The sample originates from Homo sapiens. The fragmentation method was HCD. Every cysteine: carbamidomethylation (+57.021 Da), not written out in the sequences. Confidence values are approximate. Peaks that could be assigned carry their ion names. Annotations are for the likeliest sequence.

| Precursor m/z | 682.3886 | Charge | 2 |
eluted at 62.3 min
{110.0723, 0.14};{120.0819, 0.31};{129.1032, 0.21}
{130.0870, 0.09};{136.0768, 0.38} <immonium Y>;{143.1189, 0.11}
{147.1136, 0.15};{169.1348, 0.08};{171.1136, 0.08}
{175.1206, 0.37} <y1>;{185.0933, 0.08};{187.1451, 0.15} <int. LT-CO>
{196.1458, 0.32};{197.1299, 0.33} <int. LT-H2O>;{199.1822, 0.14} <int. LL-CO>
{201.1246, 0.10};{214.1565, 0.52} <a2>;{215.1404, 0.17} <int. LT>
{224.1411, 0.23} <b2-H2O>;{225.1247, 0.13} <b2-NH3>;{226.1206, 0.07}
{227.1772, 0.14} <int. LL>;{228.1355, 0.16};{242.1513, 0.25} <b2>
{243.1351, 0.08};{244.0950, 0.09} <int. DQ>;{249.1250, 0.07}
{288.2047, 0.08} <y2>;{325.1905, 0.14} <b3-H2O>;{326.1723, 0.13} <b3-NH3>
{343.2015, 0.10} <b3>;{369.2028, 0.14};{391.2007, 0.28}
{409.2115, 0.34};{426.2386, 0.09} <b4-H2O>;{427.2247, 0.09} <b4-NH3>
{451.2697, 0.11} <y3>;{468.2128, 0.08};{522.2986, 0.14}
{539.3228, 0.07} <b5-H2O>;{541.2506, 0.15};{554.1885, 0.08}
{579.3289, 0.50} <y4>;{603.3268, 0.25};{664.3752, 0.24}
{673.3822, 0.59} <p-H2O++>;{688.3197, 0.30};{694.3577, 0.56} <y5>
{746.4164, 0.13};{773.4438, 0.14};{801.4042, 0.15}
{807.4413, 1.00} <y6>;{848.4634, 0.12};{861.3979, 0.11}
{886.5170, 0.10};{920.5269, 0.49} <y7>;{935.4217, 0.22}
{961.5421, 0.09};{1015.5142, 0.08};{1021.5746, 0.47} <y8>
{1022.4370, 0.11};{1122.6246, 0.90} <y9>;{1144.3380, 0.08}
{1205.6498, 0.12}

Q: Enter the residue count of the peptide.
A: Its length is 11 residues.

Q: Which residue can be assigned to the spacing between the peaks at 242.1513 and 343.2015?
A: Taking the difference yields 101.0502, in agreement with threonine (T), residue mass 101.0477.

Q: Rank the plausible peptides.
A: QLTTLLDQYIR
Match confidence: 0.99

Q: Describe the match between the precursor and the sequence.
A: The error is +8.7 ppm relative to the theoretical m/z of 682.3826.

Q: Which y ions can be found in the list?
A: y1, y2, y3, y4, y5, y6, y7, y8 and y9.

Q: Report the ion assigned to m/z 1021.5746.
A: m/z 1021.5746 is assigned as y8, that is, the last 8 residues (TLLDQYIR), charge 1+.